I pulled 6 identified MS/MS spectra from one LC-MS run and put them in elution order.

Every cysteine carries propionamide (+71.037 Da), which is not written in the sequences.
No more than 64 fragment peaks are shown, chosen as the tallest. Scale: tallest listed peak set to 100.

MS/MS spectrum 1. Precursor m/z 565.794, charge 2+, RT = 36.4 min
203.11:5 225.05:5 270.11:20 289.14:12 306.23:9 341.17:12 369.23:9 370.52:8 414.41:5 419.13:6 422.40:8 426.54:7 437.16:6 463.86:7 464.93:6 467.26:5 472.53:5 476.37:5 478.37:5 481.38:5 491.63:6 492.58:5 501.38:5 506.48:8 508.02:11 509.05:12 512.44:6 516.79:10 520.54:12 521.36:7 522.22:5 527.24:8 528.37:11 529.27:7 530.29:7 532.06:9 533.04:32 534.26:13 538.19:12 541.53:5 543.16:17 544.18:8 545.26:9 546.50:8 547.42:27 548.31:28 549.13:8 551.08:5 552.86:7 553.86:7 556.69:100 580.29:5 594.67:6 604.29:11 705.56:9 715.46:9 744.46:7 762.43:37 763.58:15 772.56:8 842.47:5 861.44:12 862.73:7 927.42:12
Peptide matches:
#1 IGVVGTAEDNR - 0.99
Calculated monoisotopic mass: 1129.5728 Da
Intensity explained: 42%
Precursor neutral mass: 1129.573 Da
Residues the ladder does not order: I1-V3, E8-D9, N10-R11
Fragment matches: 289.14 (y(2)), 533.04 (y(4)), 604.29 (y(5)), 705.56 (y(6)), 762.43 (y(7)), 861.44 (y(8)), 270.11 (b(3)), 369.23 (b(4)), 527.24 (b(6)), 842.47 (b(9)), 744.46 (y(7)-18), 580.29 (b(7)-18), 341.17 (a(4)), 556.69 (prec-18^2), 763.58 (y(7) isotope)

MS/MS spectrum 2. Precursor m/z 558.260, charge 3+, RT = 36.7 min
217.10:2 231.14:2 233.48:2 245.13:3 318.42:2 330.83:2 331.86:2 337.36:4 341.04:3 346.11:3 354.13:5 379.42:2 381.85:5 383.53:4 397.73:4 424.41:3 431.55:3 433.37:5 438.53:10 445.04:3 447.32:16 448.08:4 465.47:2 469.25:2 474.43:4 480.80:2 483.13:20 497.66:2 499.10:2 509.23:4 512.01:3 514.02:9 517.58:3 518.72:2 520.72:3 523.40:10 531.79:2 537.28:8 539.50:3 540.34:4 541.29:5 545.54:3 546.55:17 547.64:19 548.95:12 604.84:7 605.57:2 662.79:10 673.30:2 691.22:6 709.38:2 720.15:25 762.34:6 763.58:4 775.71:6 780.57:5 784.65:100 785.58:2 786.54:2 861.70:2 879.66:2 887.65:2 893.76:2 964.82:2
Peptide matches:
#1 KHISQISVAEDDDES - 0.99
Calculated monoisotopic mass: 1671.7588 Da
Intensity explained: 54%
Taxon: Homo sapiens
Precursor neutral mass: 1671.758 Da
Residues the ladder does not order: K1-V8
Fragment matches: 447.32 (b(8)^2), 483.13 (b(9)^2), 547.64 (b(10)^2), 604.84 (b(11)^2), 662.79 (b(12)^2), 720.15 (b(13)^2), 784.65 (b(14)^2), 523.40 (b(14)^3), 217.10 (y(2)-18), 691.22 (y(6)-18), 438.53 (b(8)-18^2)

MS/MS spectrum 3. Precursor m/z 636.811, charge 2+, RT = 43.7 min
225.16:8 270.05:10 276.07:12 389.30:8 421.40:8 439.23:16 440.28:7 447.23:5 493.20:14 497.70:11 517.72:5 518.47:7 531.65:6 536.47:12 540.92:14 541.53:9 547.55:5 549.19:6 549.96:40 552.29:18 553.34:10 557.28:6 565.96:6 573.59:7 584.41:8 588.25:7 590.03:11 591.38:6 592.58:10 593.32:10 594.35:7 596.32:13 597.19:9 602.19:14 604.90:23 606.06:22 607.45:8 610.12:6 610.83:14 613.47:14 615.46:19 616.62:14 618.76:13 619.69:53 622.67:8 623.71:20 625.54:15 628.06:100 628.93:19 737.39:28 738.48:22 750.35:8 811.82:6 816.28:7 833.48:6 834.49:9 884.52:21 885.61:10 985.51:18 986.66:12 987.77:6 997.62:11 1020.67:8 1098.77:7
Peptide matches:
#1 SSLTM[Oxidation]GQLYEK - 0.99
Calculated monoisotopic mass: 1271.6068 Da
Intensity explained: 38%
Taxon: Homo sapiens
Precursor neutral mass: 1271.607 Da
Residues the ladder does not order: G6-Q7, E10-K11
Fragment matches: 276.07 (y(2)), 439.23 (y(3)), 552.29 (y(4)), 737.39 (y(6)), 884.52 (y(7)), 985.51 (y(8)), 493.20 (y(8)^2), 549.96 (y(9)^2), 389.30 (b(4)), 834.49 (b(8)), 997.62 (b(9)), 593.32 (b(6) or y(10)^2), 628.06 (prec-18^2), 440.28 (y(3) isotope), 885.61 (y(7) isotope), 986.66 (y(8) isotope)

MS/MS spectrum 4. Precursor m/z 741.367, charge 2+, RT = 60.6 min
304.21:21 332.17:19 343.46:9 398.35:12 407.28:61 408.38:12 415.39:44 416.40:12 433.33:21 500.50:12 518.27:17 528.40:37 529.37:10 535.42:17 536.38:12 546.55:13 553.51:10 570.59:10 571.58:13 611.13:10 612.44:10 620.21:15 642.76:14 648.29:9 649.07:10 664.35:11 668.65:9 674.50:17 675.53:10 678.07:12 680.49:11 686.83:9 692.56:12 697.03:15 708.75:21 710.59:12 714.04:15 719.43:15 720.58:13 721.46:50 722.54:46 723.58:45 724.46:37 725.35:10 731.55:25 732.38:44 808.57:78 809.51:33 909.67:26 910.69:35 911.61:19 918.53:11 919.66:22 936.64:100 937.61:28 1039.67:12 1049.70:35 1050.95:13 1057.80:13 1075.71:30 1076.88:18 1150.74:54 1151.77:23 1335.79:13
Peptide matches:
#1 W[Dioxidation]LTIQSGEQPYK - 0.85
Calculated monoisotopic mass: 1480.7198 Da
Intensity explained: 55%
Taxon: Homo sapiens
Precursor neutral mass: 1480.719 Da
Residues the ladder does not order: W1-L2, P10-Y11
Fragment matches: 407.28 (y(3)), 535.42 (y(4)), 664.35 (y(5)), 721.46 (y(6)), 808.57 (y(7)), 936.64 (y(8)), 1049.70 (y(9)), 1150.74 (y(10)), 332.17 (b(2)), 433.33 (b(3)), 546.55 (b(4)), 674.50 (b(5)), 1075.71 (b(9)), 1335.79 (b(11)), 918.53 (y(8)-18), 415.39 (b(3)-18), 528.40 (b(4)-18), 732.38 (prec-18^2), 408.38 (y(3) isotope), 416.40 (b(3)-18 isotope), 529.37 (b(4)-18 isotope), 809.51 (y(7) isotope), 937.61 (y(8) isotope), 1076.88 (b(9) isotope), 1151.77 (y(10) isotope)

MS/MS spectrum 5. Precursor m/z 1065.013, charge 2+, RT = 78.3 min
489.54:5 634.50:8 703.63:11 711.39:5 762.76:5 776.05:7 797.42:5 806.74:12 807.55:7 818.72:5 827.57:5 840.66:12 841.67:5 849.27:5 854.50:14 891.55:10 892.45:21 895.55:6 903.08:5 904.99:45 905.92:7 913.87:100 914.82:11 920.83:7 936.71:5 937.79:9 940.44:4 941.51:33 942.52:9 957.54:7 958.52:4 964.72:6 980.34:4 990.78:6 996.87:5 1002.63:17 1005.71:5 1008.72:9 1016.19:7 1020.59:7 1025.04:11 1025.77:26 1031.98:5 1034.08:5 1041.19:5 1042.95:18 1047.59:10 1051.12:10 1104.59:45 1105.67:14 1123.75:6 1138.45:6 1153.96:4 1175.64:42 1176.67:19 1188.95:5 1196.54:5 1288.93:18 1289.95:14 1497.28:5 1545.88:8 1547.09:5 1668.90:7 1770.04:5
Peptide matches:
#1 LLNNEGSLLAYSGYGDTDAR - 0.90
Calculated monoisotopic mass: 2128.0073 Da
Intensity explained: 32%
Taxon: Homo sapiens
Precursor neutral mass: 2128.011 Da
Residues the ladder does not order: L1-E5, G6-L9, G15-R20
Fragment matches: 634.50 (y(6)), 797.42 (y(7)), 854.50 (y(8)), 941.51 (y(9)), 1104.59 (y(10)), 1175.64 (y(11)), 1545.88 (y(15)), 1025.77 (b(10)), 711.39 (b(7)-17), 936.71 (b(9)-18), 1008.72 (y(19)^2 or b(10)-17), 942.52 (y(9) isotope), 1105.67 (y(10) isotope), 1176.67 (y(11) isotope)

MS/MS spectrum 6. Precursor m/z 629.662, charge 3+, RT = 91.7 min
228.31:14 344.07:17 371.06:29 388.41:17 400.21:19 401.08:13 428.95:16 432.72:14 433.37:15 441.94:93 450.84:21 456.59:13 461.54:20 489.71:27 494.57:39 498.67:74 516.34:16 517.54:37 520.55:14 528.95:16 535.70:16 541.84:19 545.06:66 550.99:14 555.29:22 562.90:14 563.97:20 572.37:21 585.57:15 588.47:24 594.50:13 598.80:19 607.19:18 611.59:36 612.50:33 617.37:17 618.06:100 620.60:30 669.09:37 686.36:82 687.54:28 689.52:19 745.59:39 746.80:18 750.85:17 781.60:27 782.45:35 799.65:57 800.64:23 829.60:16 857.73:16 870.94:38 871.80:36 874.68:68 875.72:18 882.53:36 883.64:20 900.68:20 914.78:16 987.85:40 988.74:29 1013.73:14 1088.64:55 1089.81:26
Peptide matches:
#1 QDLTNNITLEDLEQLK - 0.99
Calculated monoisotopic mass: 1885.9633 Da
Intensity explained: 44%
Taxon: Homo sapiens
Precursor neutral mass: 1885.964 Da
Residues the ladder does not order: Q1-I7, D11-L12, Q14-K16
Fragment matches: 388.41 (y(3)), 517.54 (y(4)), 745.59 (y(6)), 874.68 (y(7)), 987.85 (y(8)), 494.57 (y(8)^2), 1088.64 (y(9)), 545.06 (y(9)^2), 799.65 (b(7)), 900.68 (b(8)), 450.84 (b(8)^2), 1013.73 (b(9)), 750.85 (b(13)^2), 781.60 (b(7)-18), 441.94 (b(8)-18^2), 498.67 (b(9)-18^2), 620.60 (b(11)-18^2), 800.64 (b(7) isotope), 875.72 (y(7) isotope), 988.74 (y(8) isotope), 1089.81 (y(9) isotope)

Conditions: Taxon: Homo sapiens. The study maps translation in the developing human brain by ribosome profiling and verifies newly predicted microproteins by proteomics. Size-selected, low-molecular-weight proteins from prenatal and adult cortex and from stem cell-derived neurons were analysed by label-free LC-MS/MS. Conditions of this sample: material: neurons. The proteins underwent trypsin digestion. Tandem mass spectra were obtained on LTQ Orbitrap Velos by means of CID fragmentation. The fragment scans are low resolution (about ±0.5 m/z).